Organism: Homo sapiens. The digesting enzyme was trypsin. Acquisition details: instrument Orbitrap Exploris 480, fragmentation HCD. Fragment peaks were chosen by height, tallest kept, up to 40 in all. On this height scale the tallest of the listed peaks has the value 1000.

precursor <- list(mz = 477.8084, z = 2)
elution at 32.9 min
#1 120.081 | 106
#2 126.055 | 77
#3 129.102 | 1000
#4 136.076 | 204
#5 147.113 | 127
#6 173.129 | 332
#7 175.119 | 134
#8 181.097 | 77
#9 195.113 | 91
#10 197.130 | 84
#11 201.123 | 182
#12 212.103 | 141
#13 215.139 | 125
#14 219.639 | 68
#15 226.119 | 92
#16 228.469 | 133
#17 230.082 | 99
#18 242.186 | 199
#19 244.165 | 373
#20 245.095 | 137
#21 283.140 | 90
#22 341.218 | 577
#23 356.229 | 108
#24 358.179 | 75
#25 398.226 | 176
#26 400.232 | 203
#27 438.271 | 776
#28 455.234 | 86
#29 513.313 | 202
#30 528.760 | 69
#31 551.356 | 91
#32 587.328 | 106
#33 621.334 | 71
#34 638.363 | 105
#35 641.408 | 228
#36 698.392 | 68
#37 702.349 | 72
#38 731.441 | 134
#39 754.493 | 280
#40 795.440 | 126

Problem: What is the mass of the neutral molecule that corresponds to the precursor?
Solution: 953.602 Da, i.e. (m/z − 1.00728) × 2.

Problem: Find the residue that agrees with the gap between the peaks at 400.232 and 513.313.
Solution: The step is 113.081; leucine or isoleucine (L/I) has residue mass 113.084 and matches it.

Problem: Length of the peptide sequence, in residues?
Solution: Length: 8 residues.

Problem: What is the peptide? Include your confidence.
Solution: {"TVLKIPQR": "99%"}

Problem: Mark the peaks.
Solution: 173.129 [a2] | 175.119 [y1] | 201.123 [b2] | 400.232 [y3] | 513.313 [y4] | 641.408 [y5] | 754.493 [y6]
Probably mixed in: LKNPNAPM[Oxidation]LPPPK (3+), giving 147.113 [y1] | 242.186 [b2] | 244.165 [y2] | 341.218 [y3] | 356.229 [b3] | 438.271 [y4] | 551.356 [y5] | 638.363 [b6] | 698.392 [y6] | 795.440 [y7]